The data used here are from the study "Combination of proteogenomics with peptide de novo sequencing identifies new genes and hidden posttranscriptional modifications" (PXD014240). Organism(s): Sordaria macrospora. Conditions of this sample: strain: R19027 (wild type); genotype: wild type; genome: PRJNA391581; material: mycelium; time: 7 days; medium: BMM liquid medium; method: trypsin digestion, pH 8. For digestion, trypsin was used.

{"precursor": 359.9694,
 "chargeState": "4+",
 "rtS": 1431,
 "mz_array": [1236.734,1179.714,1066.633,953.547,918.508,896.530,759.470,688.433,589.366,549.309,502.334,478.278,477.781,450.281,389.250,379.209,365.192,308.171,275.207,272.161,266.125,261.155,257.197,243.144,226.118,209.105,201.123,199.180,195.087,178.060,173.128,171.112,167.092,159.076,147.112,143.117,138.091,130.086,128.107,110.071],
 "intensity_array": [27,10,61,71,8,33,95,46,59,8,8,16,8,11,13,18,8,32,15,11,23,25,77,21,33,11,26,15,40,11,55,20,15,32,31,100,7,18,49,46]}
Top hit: VTGLIGHAVSLNKK
Conf.: 99%
Also possible: none
Formula: C64H113N19O18 | Monoisotopic mass: 1435.8511 Da | Precursor mass error: -1.8 ppm | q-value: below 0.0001 | Protein: Protein transport protein SEC23 (SMACR_04008, A0A8S8ZPE0) | Observed mass: 1435.848 Da | Residues whose order the peaks leave open: V1-T2
Assignments: 110.071 is immonium H, 130.086 is y1-NH3, 143.117 is internal GL-CO, 147.112 is y1, 159.076 is internal TG, 167.092 is internal GH-CO, 171.112 is internal GL, 173.128 is a2, 195.087 is internal GH, 201.123 is b2, 243.144 is internal NK, 257.197 is y2-H2O, 266.125 is internal GHA, 272.161 is internal TGL, 275.207 is y2, 308.171 is internal IGH, 365.192 is internal GHAV, 379.209 is internal IGHA, 389.250 is y3, 502.334 is y4, 589.366 is y5, 688.433 is y6, 759.470 is y7, 896.530 is y8, 953.547 is y9, 1066.633 is y10, 1179.714 is y11, 1236.734 is y12